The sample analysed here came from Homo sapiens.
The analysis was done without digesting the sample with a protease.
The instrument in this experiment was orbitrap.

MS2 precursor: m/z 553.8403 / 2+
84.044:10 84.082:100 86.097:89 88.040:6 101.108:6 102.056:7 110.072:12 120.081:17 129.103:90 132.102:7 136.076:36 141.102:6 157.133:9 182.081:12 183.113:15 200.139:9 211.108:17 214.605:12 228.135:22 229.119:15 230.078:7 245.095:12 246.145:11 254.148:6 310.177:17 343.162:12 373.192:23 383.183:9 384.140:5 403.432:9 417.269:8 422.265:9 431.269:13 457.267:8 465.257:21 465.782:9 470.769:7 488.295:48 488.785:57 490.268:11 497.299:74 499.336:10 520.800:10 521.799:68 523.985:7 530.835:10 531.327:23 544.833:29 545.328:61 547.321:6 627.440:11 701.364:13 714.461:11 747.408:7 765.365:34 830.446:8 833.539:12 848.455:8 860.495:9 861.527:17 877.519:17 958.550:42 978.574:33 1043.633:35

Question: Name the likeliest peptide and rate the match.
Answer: {"KTLRKSFNL": 0.99}

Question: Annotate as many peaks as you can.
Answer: {"imm(K-NH3)": 84.08, "imm(L/I)": 86.10, "a1": 101.11, "imm(F)": 120.08, "y1": 132.10, "y2-H2O": 228.14, "y2-NH3": 229.12, "y2": 246.15, "b7-H2O(2+)": 422.27, "b7(2+)": 431.27, "b8(2+)": 488.30, "b4": 499.34, "precursor-H2O(2+)": 544.83, "precursor-NH3(2+)": 545.33, "b6": 714.46, "y6-NH3": 747.41, "a7": 833.54, "y7-NH3": 860.50, "b7": 861.53, "y7": 877.52, "b8-NH3": 958.55, "y8": 978.57}

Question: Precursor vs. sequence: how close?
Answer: theoretical_mz=553.8377; error=+4.8 ppm.

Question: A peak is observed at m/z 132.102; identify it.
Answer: You are looking at y1 at m/z 132.102, which corresponds to the last residue (L), charge 1+.

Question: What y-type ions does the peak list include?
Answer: y1, y2, y7 and y8.